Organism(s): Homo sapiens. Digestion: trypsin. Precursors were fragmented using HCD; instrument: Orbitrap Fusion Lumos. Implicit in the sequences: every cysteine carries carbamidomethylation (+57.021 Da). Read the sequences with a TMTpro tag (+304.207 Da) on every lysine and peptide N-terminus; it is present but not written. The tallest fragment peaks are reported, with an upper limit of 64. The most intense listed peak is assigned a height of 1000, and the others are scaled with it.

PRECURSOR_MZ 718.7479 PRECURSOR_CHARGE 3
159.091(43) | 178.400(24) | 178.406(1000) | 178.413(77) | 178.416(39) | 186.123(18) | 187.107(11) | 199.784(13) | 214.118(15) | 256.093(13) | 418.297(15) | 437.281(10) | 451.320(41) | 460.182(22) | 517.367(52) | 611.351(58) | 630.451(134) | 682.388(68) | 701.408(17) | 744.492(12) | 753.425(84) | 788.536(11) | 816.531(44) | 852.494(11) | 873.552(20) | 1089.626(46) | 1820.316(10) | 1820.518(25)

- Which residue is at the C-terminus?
  Lysine, written K.

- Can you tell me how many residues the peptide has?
  Residues: 14.

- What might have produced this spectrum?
  LVIWGTDVNVAACK
Confidence: almost certain

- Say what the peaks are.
  451.320 = y1 +K, 611.351 = y2 +C, 682.388 = y3 +A, 753.425 = y4 +A, 852.494 = y5 +V, 418.297 = b1 +L, 517.367 = b2 +V, 630.451 = b3 +I, 816.531 = b4 +W, 873.552 = b5 +G, 1089.626 = b7 +TD, 788.536 = a4, 460.182 = int. WGTD, 159.091 = immonium W